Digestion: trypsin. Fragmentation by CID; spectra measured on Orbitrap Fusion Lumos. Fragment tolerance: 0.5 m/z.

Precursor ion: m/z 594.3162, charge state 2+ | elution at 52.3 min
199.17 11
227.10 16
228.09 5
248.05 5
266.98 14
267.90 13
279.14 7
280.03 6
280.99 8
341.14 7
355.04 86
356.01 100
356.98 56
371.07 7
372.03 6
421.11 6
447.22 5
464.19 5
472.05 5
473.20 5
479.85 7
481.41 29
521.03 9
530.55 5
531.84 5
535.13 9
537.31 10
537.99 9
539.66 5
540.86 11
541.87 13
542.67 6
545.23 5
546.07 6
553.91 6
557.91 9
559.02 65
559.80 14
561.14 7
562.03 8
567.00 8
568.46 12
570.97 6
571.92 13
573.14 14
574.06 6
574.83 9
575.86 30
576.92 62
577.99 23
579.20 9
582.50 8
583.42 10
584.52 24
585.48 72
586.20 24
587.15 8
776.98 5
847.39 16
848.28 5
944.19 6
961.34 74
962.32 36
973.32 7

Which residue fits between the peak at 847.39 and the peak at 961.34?
It works out to 113.95, which fits asparagine (N) (residue mass 114.04).

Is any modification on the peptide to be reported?
No, nothing to report.

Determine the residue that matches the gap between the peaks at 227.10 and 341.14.
The interval measures 114.04 and matches asparagine (N), residue mass 114.04.

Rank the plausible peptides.
ILNGDDLNSVK (0.95)

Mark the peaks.
a2 199.17
b2 227.10
b3 341.14
y4 447.22
y9²⁺ 481.41
y10²⁺ 537.99
p-H2O²⁺ 585.48
y8 847.39
y8 13C 848.28
y9 961.34
y9 13C 962.32

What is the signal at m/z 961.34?
m/z 961.34, ion y9, the last 9 residues (NGDDLNSVK), charge 1+.